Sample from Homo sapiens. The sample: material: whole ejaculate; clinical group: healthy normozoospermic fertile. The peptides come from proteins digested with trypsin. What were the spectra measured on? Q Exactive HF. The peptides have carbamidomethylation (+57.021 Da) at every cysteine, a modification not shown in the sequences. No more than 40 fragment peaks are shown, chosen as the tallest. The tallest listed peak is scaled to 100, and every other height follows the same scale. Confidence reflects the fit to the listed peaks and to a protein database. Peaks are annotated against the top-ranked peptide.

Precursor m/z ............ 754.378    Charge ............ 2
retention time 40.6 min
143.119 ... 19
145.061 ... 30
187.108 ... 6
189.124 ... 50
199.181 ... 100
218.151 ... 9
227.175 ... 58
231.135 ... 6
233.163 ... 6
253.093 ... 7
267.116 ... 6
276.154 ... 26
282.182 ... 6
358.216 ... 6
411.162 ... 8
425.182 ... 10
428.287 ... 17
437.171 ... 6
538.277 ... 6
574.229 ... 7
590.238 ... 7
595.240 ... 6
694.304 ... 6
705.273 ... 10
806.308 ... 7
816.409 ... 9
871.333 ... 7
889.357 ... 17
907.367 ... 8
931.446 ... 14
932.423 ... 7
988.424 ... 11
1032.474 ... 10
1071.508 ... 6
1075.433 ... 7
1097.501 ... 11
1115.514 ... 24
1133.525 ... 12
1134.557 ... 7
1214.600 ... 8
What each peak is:
- y2 +GL, 189.124
- y3 +S, 276.154
- b2 +LI, 227.175
- b3 +M, 358.216
- b7, 816.409
- b8 +D, 931.446
- b9 +T, 1032.474
- b10 +T, 1133.525
- b10-H2O, 1115.514
- b11-H2O, 1214.600
- a2, 199.181
- int(SG), 145.061
- int(VS), 187.108
- int(HD), 253.093
- int(SAHD), 411.162
Proposed peptides:
- LIMYSAHDTTVSGL (prob. 99%)
Modifications: none
Backbone bonds with an ion: 8 of 13
Source protein: Prostatic acid phosphatase (ACP3, P15309)
Taxon: Homo sapiens
Precursor neutral mass: 1506.741 Da